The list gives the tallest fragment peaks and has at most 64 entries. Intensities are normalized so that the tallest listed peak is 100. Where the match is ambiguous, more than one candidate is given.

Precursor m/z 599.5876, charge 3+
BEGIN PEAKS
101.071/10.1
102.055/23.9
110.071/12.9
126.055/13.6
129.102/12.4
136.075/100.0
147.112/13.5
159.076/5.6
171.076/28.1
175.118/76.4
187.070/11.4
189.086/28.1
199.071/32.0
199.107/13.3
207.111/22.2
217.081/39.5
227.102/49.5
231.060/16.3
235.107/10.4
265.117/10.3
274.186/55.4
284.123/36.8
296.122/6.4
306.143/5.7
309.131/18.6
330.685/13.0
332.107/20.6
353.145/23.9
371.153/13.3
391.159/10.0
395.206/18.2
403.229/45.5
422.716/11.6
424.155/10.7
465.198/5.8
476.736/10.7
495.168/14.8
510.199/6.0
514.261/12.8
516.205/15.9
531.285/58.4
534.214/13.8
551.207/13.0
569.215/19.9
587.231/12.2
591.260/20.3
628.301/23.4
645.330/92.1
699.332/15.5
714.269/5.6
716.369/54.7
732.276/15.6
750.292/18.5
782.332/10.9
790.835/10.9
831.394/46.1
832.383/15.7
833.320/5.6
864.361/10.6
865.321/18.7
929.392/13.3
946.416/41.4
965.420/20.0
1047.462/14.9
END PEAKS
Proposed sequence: ESPEGSYTDDANQEVR
Confidence: confident
Modified residues: none
Calculated mass: 1795.7497 Da
Error: -4.8 ppm
Share of listed intensity explained: 74%
Bonds covered: 11 of 15
Taxon: Homo sapiens
Precursor neutral mass: 1795.741 Da
Peak labels: 175.12: y1 | 274.19: y2 | 403.23: y3 | 531.29: y4 | 645.33: y5 | 716.37: y6 | 831.39: y7 | 946.42: y8 | 1047.46: y9 | 790.84: y14^2 | 217.08: b2 | 587.23: b6 | 750.29: b7 | 514.26: y4-17 | 628.30: y5-17 | 929.39: y8-17 | 465.20: y8-17^2 | 782.33: y14-17^2 | 199.07: b2-18 | 296.12: b3-18 | 569.22: b6-18 | 732.28: b7-18 | 102.06: a1 | 189.09: a2 | 159.08: int(EG-28) | 187.07: int(EG) | 199.11: int(PE-28) | 227.10: int(PE) | 231.06: int(DD) | 265.12: int(YT) | 284.12: int(PEG) | 332.11: int(TDD) | 371.15: int(SPEG) | 495.17: int(YTDD) | 534.21: int(PEGSY) | 101.07: imm Q | 136.08: imm Y

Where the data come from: Source species: Homo sapiens. Conditions of this sample: material: colorectal tissue, microdissected cells (FFPE); clinical group: cancer. The proteins had been digested by trypsin. Fragmentation used: HCD.